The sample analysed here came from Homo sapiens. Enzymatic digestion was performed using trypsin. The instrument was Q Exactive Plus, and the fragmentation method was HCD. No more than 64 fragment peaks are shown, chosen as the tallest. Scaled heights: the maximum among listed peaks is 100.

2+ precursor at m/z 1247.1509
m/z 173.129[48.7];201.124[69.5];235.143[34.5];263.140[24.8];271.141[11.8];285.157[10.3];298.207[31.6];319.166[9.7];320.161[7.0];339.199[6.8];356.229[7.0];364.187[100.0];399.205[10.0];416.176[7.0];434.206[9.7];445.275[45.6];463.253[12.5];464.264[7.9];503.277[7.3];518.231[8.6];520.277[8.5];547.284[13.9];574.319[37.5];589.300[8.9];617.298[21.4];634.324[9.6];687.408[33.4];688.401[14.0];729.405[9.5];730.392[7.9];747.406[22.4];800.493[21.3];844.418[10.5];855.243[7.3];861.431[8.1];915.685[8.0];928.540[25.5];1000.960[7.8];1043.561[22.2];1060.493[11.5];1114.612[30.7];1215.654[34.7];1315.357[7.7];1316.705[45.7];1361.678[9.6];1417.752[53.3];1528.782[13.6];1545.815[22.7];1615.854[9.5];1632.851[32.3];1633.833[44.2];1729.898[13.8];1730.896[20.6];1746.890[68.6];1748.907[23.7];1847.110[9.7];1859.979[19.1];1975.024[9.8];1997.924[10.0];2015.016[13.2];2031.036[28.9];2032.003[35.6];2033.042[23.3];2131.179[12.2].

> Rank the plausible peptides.
TVYVGNLNSQTTTADQLLEFFK[Label:2H(4)] (99%)

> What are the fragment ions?
* 298.207 = y2 +FK[Label:2H(4)]
* 445.275 = y3 +F
* 574.319 = y4 +E
* 687.408 = y5 +L
* 800.493 = y6 +L
* 928.540 = y7 +Q
* 1114.612 = y9 +AD
* 1215.654 = y10 +T
* 1316.705 = y11 +T
* 1417.752 = y12 +T
* 1545.815 = y13 +Q
* 1632.851 = y14 +S
* 1746.890 = y15 +N
* 1859.979 = y16 +L
* 2031.036 = y18 +GN
* 201.124 = b2 +TV
* 364.187 = b3 +Y
* 463.253 = b4 +V
* 520.277 = b5 +G
* 634.324 = b6 +N
* 747.406 = b7 +L
* 1528.782 = y13-NH3
* 617.298 = b6-NH3
* 844.418 = b8-NH3
* 1361.678 = b13-H2O
* 2032.003 = b19-NH3
* 173.129 = a2
* 235.143 = VY-CO internal
* 263.140 = VY internal
* 271.141 = VGN internal
* 285.157 = GNL internal
* 320.161 = YVG internal
* 416.176 = TADQ internal
* 434.206 = YVGN internal